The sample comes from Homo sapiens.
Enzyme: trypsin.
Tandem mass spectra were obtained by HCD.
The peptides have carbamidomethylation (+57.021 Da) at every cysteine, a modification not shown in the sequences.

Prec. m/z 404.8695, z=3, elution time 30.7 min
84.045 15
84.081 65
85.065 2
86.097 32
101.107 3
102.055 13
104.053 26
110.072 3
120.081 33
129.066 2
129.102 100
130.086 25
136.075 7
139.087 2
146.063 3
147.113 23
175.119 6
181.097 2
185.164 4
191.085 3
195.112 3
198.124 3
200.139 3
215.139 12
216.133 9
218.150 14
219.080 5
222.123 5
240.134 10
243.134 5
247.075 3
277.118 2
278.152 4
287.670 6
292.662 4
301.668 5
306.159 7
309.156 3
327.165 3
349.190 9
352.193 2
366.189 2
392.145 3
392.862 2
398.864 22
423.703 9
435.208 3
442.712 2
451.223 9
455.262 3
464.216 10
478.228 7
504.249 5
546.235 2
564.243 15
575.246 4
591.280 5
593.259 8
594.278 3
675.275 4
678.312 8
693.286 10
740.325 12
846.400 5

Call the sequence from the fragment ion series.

Converting the precursor at m/z 404.8695 (3+) to neutral mass gives 1211.587 Da.

y ions in order from the C-terminus, measured from water plus a proton (19.018):
y1 147.113: +128.095 = K
y2 218.150: +71.037 = A
y3 349.190: +131.040 = M
y4 464.216: +115.026 = D
y5 593.259: +129.043 = E
y6 740.325: +147.066 = F
From the last y ion to the intact peptide (MH+): 472.27 = residues not identified by this step

So far the sequence reads [gap 472.27]FEDMAK, with masses in place of the unread parts.

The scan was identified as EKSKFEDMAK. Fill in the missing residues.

Gap 472.27 -> EKSK (472.265)
Calculated mass 1211.586 Da; observed 1211.587 Da.

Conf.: 95%
Annotated peaks: y(1)-H2O = 129.102; Imm-K-NH3 = 84.081; Imm-F = 120.081; Imm-M = 104.053; y(1)-NH3 = 130.086; y(1) = 147.113; prec-H2O+++ = 398.864; Imm-E-H2O = 84.045; y(2) = 218.150; a(1) = 102.055; y(6) = 740.325; b(2)-H2O = 240.134; y(4) = 464.216; y(3) = 349.190; b(7)-H2O++ = 423.703; y(5) = 593.259; y(8)++ = 478.228; b(7)-H2O = 846.400; b(5)-H2O++ = 301.668; y(5)-H2O = 575.246; y(2)-H2O = 200.139; b(3)-H2O = 327.165; b(4)-H2O = 455.262; int. FED = 392.145; Imm-K = 101.107; b(6)-H2O++ = 366.189